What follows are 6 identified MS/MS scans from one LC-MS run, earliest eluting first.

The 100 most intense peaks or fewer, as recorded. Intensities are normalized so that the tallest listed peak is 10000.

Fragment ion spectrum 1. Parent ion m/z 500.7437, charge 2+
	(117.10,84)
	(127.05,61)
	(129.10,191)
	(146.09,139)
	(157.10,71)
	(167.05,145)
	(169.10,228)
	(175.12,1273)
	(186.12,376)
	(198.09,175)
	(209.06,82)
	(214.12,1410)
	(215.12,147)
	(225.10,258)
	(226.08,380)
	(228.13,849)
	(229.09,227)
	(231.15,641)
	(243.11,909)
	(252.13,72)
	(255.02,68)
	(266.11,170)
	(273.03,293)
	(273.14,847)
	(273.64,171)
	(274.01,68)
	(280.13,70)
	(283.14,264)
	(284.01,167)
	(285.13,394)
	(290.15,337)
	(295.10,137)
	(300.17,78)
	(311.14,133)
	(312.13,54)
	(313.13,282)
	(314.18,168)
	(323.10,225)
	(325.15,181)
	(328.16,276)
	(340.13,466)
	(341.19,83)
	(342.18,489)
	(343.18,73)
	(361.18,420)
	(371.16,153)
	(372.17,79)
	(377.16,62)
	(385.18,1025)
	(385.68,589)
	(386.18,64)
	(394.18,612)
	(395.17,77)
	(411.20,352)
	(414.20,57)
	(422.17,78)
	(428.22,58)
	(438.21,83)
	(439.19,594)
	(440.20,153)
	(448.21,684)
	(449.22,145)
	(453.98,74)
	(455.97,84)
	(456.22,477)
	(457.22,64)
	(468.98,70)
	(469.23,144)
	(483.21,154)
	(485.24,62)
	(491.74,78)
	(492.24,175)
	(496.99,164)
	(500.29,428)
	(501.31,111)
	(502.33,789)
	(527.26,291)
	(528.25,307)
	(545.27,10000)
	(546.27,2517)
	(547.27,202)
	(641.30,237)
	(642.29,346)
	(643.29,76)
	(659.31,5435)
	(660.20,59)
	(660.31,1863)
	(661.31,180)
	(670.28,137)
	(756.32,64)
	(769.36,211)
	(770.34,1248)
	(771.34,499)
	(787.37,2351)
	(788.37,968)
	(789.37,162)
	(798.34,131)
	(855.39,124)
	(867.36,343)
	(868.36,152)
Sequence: GGVQNPSADR (0.99)
PTMs: none | Elemental formula: C39H65N15O16 | Share of listed intensity explained: 79% | Bond coverage: 7 of 9
Peaks accounted for:
m/z 129.10: int. GV-CO
m/z 157.10: int. GV
m/z 175.12: y1+
m/z 186.12: a3+
m/z 214.12: b3+
m/z 215.12: b3+ isotope
m/z 228.13: int. VQ
m/z 243.11: int. QN
m/z 273.14: y5++
m/z 273.64: y5++ isotope
m/z 290.15: y2+
m/z 314.18: a4+
m/z 325.15: b4-NH3+
m/z 342.18: b4+
m/z 343.18: b4+ isotope
m/z 361.18: y3+
m/z 371.16: int. PSAD
m/z 385.18: y7-H2O++
m/z 385.68: y7-H2O++ isotope
m/z 386.18: y7-H2O++ 2nd isotope
m/z 438.21: b5-H2O+
m/z 439.19: b5-NH3+
m/z 440.20: b5-NH3+ isotope
m/z 448.21: y4+
m/z 449.22: y4+ isotope
m/z 456.22: b5+
m/z 457.22: b5+ isotope
m/z 491.74: precursor-H2O++
m/z 492.24: precursor-NH3++
m/z 527.26: y5-H2O+
m/z 545.27: y5+
m/z 546.27: y5+ isotope
m/z 547.27: y5+ 2nd isotope
m/z 641.30: y6-H2O+
m/z 642.29: y6-NH3+
m/z 643.29: y6-NH3+ isotope
m/z 659.31: y6+
m/z 660.31: y6+ isotope
m/z 661.31: y6+ 2nd isotope
m/z 769.36: y7-H2O+
m/z 770.34: y7-NH3+
m/z 771.34: y7-NH3+ isotope
m/z 787.37: y7+
m/z 788.37: y7+ isotope
m/z 789.37: y7+ 2nd isotope

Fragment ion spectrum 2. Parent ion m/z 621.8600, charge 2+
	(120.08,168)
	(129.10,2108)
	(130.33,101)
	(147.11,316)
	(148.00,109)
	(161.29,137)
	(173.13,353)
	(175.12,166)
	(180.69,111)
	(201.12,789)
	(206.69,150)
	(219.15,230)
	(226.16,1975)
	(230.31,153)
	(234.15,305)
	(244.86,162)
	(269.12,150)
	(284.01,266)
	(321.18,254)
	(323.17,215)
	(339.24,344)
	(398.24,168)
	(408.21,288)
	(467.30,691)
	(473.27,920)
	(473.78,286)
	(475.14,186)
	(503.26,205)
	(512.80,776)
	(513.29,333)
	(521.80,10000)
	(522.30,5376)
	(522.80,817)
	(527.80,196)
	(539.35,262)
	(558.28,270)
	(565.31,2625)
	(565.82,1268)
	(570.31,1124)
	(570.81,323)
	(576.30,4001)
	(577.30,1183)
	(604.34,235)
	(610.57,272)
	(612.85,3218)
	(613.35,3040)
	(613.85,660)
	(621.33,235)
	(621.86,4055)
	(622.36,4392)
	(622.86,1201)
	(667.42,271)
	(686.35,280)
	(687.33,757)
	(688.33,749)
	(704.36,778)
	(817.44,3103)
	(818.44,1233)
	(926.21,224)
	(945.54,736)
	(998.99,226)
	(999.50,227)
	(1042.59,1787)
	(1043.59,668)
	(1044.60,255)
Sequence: [Acetyl]-RVKLQPASSSK (0.99)
PTMs: acetylation on the N-terminus | Elemental formula: C53H95N17O17 | Share of listed intensity explained: 50% | Bond coverage: 8 of 10
Peaks accounted for:
m/z 129.10: y1-H2O+
m/z 147.11: y1+
m/z 234.15: y2+
m/z 321.18: y3+
m/z 408.21: y4+
m/z 467.30: int. KLQP
m/z 473.27: y9++
m/z 473.78: y9++ isotope
m/z 558.28: y6-H2O+
m/z 576.30: y6+
m/z 577.30: y6+ isotope
m/z 612.85: precursor-H2O++
m/z 613.35: precursor-H2O++ isotope
m/z 613.85: precursor-H2O++ 2nd isotope
m/z 621.86: precursor++
m/z 622.36: precursor++ isotope
m/z 622.86: precursor++ 2nd isotope
m/z 667.42: b5+
m/z 686.35: y7-H2O+
m/z 687.33: y7-NH3+
m/z 704.36: y7+
m/z 817.44: y8+
m/z 818.44: y8+ isotope
m/z 945.54: y9+

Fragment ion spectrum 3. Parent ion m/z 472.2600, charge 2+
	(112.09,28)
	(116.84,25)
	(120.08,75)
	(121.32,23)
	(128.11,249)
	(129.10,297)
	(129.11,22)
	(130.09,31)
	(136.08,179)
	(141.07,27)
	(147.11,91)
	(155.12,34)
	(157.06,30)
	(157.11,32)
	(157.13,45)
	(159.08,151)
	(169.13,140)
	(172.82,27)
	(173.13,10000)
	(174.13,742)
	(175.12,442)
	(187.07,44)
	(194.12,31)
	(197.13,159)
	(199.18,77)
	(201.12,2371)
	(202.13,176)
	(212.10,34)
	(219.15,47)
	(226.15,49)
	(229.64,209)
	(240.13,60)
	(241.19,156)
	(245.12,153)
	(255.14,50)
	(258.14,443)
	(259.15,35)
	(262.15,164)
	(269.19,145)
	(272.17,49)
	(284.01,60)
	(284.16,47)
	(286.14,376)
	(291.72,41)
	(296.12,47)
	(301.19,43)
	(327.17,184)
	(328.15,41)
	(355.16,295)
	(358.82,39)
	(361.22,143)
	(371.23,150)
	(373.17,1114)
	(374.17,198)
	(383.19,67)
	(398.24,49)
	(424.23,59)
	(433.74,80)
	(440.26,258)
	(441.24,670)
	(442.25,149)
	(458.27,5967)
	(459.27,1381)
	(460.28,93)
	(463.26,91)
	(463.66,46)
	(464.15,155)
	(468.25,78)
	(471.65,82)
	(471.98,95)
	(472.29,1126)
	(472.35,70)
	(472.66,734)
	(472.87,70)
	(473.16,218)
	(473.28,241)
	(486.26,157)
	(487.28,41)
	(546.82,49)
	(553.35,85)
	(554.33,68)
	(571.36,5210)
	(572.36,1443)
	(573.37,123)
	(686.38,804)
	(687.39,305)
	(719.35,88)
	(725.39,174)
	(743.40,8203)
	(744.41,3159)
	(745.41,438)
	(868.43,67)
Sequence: SLGDIPVSR (0.90)
PTMs: none | Elemental formula: C40H70N12O14 | Share of listed intensity explained: 88% | Bond coverage: 7 of 8
Peaks accounted for:
m/z 112.09: immonium R-NH3
m/z 157.11: y1-H2O+
m/z 169.13: int. PV-CO
m/z 173.13: a2+
m/z 174.13: a2+ isotope
m/z 175.12: y1+
m/z 197.13: int. PV
m/z 201.12: b2+
m/z 202.13: b2+ isotope
m/z 229.64: y4++
m/z 240.13: b3-H2O+
m/z 245.12: y2-NH3+
m/z 258.14: b3+
m/z 259.15: b3+ isotope
m/z 262.15: y2+
m/z 284.16: int. PVS
m/z 286.14: int. LGD
m/z 355.16: b4-H2O+
m/z 361.22: y3+
m/z 373.17: b4+
m/z 374.17: b4+ isotope
m/z 383.19: int. GDIP
m/z 441.24: y4-NH3+
m/z 442.25: y4-NH3+ isotope
m/z 458.27: y4+
m/z 459.27: y4+ isotope
m/z 460.28: y4+ 2nd isotope
m/z 463.26: precursor-H2O++
m/z 468.25: b5-H2O+
m/z 486.26: b5+
m/z 553.35: y5-H2O+
m/z 554.33: y5-NH3+
m/z 571.36: y5+
m/z 572.36: y5+ isotope
m/z 573.37: y5+ 2nd isotope
m/z 686.38: y6+
m/z 687.39: y6+ isotope
m/z 725.39: y7-H2O+
m/z 743.40: y7+
m/z 744.41: y7+ isotope
m/z 745.41: y7+ 2nd isotope

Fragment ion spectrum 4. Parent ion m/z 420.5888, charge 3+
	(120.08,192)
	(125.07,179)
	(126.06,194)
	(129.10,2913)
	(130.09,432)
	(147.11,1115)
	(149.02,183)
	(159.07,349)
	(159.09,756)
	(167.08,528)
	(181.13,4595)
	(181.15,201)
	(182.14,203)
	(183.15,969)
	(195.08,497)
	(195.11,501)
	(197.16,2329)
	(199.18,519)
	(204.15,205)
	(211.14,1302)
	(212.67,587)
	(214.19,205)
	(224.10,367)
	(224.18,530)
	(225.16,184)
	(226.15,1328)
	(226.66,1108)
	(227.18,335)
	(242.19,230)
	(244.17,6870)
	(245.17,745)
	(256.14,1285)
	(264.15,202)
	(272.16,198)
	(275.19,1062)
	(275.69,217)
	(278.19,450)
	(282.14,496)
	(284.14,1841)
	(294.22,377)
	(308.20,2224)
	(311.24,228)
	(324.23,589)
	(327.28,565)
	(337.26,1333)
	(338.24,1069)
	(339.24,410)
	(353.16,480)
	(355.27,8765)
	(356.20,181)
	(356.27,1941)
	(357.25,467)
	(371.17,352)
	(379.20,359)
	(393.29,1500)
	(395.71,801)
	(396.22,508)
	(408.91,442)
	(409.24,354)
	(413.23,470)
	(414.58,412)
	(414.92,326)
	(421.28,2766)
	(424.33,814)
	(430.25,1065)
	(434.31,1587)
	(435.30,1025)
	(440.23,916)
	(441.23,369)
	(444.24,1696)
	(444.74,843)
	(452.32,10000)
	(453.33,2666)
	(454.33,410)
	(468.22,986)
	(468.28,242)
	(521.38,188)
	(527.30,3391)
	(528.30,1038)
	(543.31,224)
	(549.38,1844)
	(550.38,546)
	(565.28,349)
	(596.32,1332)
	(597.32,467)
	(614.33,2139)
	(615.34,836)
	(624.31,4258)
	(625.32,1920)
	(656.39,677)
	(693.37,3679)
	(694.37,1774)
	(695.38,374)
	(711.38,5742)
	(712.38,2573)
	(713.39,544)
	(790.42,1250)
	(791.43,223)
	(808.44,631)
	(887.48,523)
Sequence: KILPPPSPWPK (0.99)
PTMs: none | Elemental formula: C63H98N14O13 | Share of listed intensity explained: 81% | Bond coverage: 9 of 10
Peaks accounted for:
m/z 129.10: y1-H2O+
m/z 130.09: y1-NH3+
m/z 147.11: y1+
m/z 159.09: immonium W
m/z 183.15: int. LP-CO
m/z 195.11: int. PP
m/z 199.18: int. IL-CO
m/z 211.14: int. LP
m/z 214.19: a2+
m/z 224.18: b2-H2O+
m/z 225.16: b2-NH3+
m/z 226.15: y2-H2O+
m/z 226.66: b4++
m/z 227.18: int. IL
m/z 242.19: b2+
m/z 244.17: y2+
m/z 245.17: y2+ isotope
m/z 256.14: int. PW-CO
m/z 264.15: y4++
m/z 275.19: b5++
m/z 275.69: b5++ isotope
m/z 282.14: int. PPS
m/z 284.14: int. PW
m/z 308.20: int. LPP
m/z 324.23: int. ILP
m/z 327.28: a3+
m/z 337.26: b3-H2O+
m/z 338.24: b3-NH3+
m/z 339.24: b3-NH3+ isotope
m/z 353.16: int. SPW-H2O
m/z 355.27: b3+
m/z 356.20: y6++
m/z 356.27: b3+ isotope
m/z 371.17: int. SPW
m/z 379.20: int. PPPS
m/z 395.71: y7-H2O++
m/z 396.22: y7-H2O++ isotope
m/z 414.58: precursor-H2O+++
m/z 414.92: precursor-H2O+++ isotope
m/z 421.28: int. ILPP
m/z 424.33: a4+
m/z 430.25: y3+
m/z 434.31: b4-H2O+
m/z 435.30: b4-NH3+
m/z 444.24: y8-H2O++
m/z 444.74: y8-H2O++ isotope
m/z 452.32: b4+
m/z 453.33: b4+ isotope
m/z 454.33: b4+ 2nd isotope
m/z 468.22: int. PSPW
m/z 521.38: a5+
m/z 527.30: y4+
m/z 528.30: y4+ isotope
m/z 549.38: b5+
m/z 550.38: b5+ isotope
m/z 565.28: int. PPSPW
m/z 596.32: y5-H2O+
m/z 597.32: y5-H2O+ isotope
m/z 614.33: y5+
m/z 615.34: y5+ isotope
m/z 693.37: y6-H2O+
m/z 694.37: y6-H2O+ isotope
m/z 695.38: y6-H2O+ 2nd isotope
m/z 711.38: y6+
m/z 712.38: y6+ isotope
m/z 713.39: y6+ 2nd isotope
m/z 790.42: y7-H2O+
m/z 791.43: y7-H2O+ isotope
m/z 808.44: y7+
m/z 887.48: y8-H2O+

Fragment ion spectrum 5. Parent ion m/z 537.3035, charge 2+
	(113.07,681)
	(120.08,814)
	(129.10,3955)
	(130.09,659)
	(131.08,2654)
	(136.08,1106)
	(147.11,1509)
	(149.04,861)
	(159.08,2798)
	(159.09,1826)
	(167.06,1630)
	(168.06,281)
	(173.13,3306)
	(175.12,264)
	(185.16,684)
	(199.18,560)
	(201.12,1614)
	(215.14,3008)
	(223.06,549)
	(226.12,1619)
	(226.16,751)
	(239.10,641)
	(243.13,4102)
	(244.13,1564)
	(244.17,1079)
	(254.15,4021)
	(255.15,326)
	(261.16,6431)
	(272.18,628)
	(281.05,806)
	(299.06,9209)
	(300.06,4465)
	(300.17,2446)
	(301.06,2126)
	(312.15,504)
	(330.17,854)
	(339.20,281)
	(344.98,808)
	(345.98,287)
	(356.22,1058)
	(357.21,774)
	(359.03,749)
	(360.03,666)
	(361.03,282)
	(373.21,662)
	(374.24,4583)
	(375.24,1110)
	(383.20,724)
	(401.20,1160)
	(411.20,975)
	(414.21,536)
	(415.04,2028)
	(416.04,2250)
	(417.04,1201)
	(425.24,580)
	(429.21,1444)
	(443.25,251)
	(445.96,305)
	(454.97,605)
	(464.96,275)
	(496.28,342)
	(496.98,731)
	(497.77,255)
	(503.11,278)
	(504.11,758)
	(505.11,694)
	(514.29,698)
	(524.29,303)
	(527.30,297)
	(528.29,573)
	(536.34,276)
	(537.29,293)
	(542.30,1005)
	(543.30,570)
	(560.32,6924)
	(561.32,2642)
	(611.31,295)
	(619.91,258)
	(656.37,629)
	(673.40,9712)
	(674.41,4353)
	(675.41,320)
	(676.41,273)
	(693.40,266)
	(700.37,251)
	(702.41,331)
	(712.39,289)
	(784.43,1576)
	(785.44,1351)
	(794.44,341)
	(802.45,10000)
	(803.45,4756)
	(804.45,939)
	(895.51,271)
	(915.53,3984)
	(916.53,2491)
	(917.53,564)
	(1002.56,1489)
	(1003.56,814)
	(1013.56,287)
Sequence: ASLELWLNK (0.99)
PTMs: none | Elemental formula: C50H80N12O14 | Share of listed intensity explained: 71% | Bond coverage: 8 of 8
Peaks accounted for:
m/z 129.10: y1-H2O+
m/z 130.09: y1-NH3+
m/z 131.08: a2+
m/z 147.11: y1+
m/z 159.08: b2+
m/z 159.09: immonium W
m/z 173.13: int. SL-CO
m/z 201.12: int. SL
m/z 215.14: int. LE-CO
m/z 243.13: int. LE
m/z 244.13: y2-NH3+
m/z 244.17: a3+
m/z 254.15: b3-H2O+
m/z 255.15: b3-H2O+ isotope
m/z 261.16: y2+
m/z 272.18: int. LW-CO
m/z 300.17: int. LW
m/z 312.15: int. SLE-H2O
m/z 330.17: int. SLE
m/z 356.22: int. LEL
m/z 357.21: y3-NH3+
m/z 373.21: a4+
m/z 374.24: y3+
m/z 375.24: y3+ isotope
m/z 383.20: b4-H2O+
m/z 401.20: b4+
m/z 414.21: int. WLN
m/z 429.21: int. ELW
m/z 443.25: int. SLEL
m/z 496.28: b5-H2O+
m/z 527.30: int. LWLN
m/z 542.30: int. LELW
m/z 543.30: int. LELW isotope
m/z 560.32: y4+
m/z 561.32: y4+ isotope
m/z 656.37: y5-NH3+
m/z 673.40: y5+
m/z 674.41: y5+ isotope
m/z 675.41: y5+ 2nd isotope
m/z 676.41: y5+ 3rd isotope
m/z 700.37: b6+
m/z 784.43: y6-H2O+
m/z 785.44: y6-H2O+ isotope
m/z 802.45: y6+
m/z 803.45: y6+ isotope
m/z 804.45: y6+ 2nd isotope
m/z 915.53: y7+
m/z 916.53: y7+ isotope
m/z 917.53: y7+ 2nd isotope
m/z 1002.56: y8+
m/z 1003.56: y8+ isotope

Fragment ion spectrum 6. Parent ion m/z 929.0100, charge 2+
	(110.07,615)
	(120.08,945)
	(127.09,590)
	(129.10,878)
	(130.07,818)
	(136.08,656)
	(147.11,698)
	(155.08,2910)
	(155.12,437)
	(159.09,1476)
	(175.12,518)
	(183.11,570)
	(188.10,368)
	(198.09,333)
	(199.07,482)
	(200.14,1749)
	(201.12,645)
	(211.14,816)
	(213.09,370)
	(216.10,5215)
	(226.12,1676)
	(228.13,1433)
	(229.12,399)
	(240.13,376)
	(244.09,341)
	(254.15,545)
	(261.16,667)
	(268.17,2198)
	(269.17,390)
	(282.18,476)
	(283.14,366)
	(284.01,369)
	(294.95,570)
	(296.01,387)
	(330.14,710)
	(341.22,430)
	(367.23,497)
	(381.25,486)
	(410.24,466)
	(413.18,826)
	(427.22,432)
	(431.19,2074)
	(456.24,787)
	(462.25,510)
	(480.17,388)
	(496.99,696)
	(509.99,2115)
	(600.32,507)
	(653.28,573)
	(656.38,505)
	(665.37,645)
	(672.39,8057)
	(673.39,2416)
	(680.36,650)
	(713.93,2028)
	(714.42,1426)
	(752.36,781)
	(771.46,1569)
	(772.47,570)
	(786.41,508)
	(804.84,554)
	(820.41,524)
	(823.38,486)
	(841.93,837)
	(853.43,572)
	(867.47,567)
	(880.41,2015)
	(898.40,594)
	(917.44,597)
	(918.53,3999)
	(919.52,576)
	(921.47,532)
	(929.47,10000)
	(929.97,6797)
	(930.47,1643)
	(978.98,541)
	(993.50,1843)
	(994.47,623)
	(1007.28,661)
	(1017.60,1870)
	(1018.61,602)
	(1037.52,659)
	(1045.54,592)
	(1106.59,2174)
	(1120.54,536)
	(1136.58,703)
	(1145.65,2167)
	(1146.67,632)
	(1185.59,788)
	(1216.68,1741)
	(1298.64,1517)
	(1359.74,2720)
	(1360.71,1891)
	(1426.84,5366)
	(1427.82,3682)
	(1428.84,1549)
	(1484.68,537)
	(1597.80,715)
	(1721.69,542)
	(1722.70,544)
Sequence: SQNTPLAQVFVPLESVK (0.99)
PTMs: none | Elemental formula: C84H137N21O26 | Share of listed intensity explained: 35% | Bond coverage: 10 of 16
Peaks accounted for:
m/z 120.08: immonium F
m/z 129.10: y1-H2O+
m/z 147.11: y1+
m/z 188.10: a2+
m/z 198.09: b2-H2O+
m/z 199.07: b2-NH3+
m/z 216.10: b2+
m/z 282.18: int. PLA
m/z 330.14: b3+
m/z 410.24: int. PLAQ
m/z 413.18: b4-H2O+
m/z 427.22: int. PLES
m/z 431.19: b4+
m/z 656.38: y12-H2O++
m/z 672.39: y6+
m/z 673.39: y6+ isotope
m/z 713.93: y13++
m/z 771.46: y7+
m/z 918.53: y8+
m/z 921.47: b9-H2O+
m/z 1017.60: y9+
m/z 1018.61: y9+ isotope
m/z 1145.65: y10+
m/z 1216.68: y11+
m/z 1426.84: y13+

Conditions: In terms of species, the sample is from Homo sapiens. The spectra were recorded with HCD fragmentation.